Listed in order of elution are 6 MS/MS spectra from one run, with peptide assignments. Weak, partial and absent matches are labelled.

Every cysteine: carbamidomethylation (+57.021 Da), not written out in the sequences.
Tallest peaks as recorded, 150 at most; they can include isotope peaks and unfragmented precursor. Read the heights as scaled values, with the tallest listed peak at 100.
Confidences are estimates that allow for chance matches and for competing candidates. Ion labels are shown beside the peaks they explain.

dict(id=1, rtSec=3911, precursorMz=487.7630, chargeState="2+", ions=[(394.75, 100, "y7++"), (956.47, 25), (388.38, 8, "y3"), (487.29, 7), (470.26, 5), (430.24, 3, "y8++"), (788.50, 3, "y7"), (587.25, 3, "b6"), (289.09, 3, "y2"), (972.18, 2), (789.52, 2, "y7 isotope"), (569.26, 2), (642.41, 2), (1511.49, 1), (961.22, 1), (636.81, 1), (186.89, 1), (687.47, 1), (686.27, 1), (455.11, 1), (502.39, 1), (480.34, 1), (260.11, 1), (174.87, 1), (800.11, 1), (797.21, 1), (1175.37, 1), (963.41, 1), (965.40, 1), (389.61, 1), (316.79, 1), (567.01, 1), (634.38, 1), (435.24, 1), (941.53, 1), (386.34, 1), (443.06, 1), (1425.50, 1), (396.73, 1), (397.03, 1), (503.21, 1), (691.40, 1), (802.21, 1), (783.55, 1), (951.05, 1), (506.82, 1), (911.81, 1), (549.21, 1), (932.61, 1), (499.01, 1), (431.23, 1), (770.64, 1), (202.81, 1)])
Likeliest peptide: DAPGFVVNR
P(correct): 0.95

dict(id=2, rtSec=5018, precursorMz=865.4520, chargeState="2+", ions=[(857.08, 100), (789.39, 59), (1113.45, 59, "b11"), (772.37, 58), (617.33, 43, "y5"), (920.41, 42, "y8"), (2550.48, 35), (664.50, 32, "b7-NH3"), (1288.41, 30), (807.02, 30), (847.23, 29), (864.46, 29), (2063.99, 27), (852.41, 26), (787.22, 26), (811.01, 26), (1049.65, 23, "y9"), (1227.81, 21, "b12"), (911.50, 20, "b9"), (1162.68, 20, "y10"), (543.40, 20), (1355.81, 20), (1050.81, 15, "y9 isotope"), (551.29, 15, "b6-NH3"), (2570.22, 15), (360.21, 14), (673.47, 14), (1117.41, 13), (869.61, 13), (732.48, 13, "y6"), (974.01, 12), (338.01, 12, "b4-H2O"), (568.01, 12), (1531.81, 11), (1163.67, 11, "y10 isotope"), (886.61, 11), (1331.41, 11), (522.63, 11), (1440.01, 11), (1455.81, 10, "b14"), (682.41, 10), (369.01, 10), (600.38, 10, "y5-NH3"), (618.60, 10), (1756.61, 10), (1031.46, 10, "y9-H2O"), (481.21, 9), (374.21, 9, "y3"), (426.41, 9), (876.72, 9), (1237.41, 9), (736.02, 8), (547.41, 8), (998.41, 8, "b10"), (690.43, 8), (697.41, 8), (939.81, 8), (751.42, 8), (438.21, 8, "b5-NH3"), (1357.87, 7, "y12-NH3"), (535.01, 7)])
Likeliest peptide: ANIGVLIETSDNEVKK
P(correct): 0.99

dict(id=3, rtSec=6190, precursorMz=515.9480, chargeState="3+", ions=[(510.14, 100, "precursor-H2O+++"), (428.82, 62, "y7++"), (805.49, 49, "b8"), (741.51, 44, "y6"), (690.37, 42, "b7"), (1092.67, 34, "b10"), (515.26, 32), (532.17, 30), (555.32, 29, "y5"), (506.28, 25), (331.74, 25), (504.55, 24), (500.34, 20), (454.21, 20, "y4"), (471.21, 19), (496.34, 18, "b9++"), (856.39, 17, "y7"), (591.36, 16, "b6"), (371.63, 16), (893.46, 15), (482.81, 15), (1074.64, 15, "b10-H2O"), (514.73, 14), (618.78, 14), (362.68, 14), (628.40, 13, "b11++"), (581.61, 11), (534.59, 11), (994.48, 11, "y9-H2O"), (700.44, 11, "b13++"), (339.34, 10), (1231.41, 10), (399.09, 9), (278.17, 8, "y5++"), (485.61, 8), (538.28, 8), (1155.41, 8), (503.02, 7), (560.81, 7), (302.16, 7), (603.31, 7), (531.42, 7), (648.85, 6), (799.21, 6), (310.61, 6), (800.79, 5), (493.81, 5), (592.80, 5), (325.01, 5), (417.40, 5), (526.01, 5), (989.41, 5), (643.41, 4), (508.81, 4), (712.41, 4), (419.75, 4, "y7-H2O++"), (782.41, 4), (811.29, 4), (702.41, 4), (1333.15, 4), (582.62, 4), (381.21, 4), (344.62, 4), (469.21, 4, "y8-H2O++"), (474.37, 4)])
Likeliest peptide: VLHLAGVDWTYGSK
P(correct): 0.99

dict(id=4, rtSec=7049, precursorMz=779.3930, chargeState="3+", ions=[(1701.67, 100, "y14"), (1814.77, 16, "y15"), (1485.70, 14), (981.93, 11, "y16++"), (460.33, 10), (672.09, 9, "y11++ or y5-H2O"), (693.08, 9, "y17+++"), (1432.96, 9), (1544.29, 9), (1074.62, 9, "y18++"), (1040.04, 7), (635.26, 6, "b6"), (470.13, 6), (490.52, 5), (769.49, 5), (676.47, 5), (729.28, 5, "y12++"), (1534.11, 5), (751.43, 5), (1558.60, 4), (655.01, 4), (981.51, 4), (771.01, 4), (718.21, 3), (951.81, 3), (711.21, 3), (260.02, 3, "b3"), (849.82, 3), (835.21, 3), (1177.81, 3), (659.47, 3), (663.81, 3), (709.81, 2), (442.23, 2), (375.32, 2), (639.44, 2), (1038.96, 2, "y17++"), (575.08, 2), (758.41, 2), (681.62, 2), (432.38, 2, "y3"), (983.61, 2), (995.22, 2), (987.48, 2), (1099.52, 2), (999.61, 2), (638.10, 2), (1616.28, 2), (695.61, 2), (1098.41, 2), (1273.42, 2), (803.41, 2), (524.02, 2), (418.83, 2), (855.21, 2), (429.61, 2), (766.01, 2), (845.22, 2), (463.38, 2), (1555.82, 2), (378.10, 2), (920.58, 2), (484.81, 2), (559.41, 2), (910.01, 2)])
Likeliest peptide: GMADFIPFDQIDKAPEEKER
P(correct): 0.90

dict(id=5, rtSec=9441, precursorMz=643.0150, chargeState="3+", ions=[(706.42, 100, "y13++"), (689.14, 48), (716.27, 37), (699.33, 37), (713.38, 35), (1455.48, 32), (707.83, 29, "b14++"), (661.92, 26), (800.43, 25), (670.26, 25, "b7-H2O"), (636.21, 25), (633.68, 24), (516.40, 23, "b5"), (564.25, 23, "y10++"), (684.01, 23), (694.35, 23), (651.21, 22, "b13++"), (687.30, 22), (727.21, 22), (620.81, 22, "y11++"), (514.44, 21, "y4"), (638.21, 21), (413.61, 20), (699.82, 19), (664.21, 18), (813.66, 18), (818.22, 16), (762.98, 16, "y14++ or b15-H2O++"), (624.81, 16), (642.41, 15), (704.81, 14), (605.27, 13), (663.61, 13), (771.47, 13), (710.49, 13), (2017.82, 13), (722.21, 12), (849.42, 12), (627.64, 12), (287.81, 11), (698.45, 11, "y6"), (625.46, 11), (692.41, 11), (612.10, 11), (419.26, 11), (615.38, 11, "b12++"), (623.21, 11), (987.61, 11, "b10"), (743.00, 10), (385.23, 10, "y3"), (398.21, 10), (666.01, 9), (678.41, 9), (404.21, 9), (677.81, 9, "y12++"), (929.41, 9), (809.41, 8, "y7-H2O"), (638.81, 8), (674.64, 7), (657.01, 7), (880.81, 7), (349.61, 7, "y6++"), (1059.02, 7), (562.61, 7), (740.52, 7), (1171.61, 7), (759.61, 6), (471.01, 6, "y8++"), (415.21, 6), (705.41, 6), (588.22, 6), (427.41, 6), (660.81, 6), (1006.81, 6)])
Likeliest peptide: AAEMIGDIGELEAIEPLR
P(correct): 0.99

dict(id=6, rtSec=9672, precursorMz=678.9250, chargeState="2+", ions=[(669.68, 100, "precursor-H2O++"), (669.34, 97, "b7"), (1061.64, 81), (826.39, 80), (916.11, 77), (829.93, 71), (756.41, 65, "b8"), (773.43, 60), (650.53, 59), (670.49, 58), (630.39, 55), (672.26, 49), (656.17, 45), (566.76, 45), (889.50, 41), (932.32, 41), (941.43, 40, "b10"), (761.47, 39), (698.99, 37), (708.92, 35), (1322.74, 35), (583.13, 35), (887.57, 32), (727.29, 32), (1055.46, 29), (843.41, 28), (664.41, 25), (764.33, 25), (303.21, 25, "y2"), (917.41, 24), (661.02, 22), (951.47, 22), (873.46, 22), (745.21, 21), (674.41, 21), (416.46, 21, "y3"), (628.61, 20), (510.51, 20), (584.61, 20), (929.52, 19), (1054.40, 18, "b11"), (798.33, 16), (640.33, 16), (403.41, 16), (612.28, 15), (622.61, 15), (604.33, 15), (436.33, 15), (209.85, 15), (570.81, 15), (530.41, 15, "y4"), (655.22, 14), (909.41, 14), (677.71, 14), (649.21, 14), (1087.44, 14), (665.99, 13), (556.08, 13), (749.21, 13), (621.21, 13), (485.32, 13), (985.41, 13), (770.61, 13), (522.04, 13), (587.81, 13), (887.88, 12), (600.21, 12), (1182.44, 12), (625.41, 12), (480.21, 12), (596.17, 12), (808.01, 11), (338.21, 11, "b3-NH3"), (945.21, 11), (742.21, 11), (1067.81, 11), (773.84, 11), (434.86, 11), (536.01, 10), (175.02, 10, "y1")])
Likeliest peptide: KLIGGTVSANLKR
P(correct): 0.45

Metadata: Sample source (organism): Desulfonema magnum str. Montpellier. Sample conditions: material: cells; medium: phenylacetate; extract: whole-cell lysate, in-solution tryptic digest (shotgun). Proteins were subjected to digestion with trypsin. MS used: Bruker Daltonics amaZon series. Fragment masses are of low resolution, good to about 0.5 m/z.